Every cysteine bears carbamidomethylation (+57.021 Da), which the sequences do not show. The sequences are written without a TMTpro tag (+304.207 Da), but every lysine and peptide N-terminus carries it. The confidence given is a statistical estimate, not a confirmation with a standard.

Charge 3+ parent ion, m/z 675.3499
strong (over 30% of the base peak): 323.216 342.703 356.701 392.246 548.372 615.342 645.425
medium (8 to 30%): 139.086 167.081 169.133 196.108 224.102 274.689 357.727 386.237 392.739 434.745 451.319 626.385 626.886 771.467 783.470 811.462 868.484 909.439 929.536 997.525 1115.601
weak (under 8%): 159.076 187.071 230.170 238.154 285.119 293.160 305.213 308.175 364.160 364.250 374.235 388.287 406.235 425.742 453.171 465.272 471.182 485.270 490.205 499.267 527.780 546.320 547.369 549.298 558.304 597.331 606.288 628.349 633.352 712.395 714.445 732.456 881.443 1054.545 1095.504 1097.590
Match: LT(ph)LTAVDGGS(ph)PPK (65%); else LTLT(ph)AVDGGS(ph)PPK (15%); else LT(ph)LT(ph)AVDGGSPPK (10%)
Observed mass: 2023.028 Da
Fragment annotation (top candidate):
y1+ 451.32
y2+ 548.37
y2++ 274.69
y3+ 645.43
y3++ 323.22
b3+ 712.40
y4-H3PO4+ 714.45
y4-H3PO4++ 357.73
y5-H3PO4+ 771.47
y5-H3PO4++ 386.24
y6-NH3+ 909.44
tag ion 305.21

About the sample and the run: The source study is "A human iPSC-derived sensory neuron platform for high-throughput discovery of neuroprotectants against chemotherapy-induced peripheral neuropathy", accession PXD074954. Source organism: Homo sapiens. Recorded for this sample: run type: fraction series; extract: Fe-NTA phosphopeptide enrichment; fraction: 4. Proteins were digested with trypsin. The instrument was Orbitrap Ascend, and the fragmentation method was HCD.